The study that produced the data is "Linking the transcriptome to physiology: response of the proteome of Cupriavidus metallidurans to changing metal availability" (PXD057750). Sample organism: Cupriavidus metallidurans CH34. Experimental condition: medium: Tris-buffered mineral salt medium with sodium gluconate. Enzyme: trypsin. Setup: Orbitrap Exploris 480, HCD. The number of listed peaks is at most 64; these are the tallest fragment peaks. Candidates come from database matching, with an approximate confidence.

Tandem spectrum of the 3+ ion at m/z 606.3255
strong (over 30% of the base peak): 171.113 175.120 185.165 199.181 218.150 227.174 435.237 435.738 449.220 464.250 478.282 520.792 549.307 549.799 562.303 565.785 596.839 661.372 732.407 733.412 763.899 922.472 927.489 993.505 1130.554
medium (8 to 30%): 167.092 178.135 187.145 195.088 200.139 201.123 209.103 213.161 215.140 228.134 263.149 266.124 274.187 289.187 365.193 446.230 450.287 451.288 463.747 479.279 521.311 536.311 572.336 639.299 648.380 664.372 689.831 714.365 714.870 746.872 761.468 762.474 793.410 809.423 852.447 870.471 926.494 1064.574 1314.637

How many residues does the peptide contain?
The peptide is 15 residues long.

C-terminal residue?
Arginine, i.e. R.

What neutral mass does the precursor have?
Multiplying (m/z − 1.00728) by 3 gives a neutral mass of 1815.955 Da.

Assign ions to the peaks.
ion	m/z
y1	175.120
y2	274.187
y4	536.311
y5	664.372
y6	793.410
y7	922.472
y8	993.505
y9	1130.554
y9++	565.785
y10++	639.299
y11++	689.831
y14++	852.447
b2	227.174
y11-CH4SO	1314.637
a2	199.181

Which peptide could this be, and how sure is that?
ILVLTM[+15.9949]HAEEQYVVR
Confidence: 99%

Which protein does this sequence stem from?
Two component transcriptional regulator, LuxR family (Rmet_4516, Q1LEP5), residues 78 to 92.

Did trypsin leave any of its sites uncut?
No site was missed.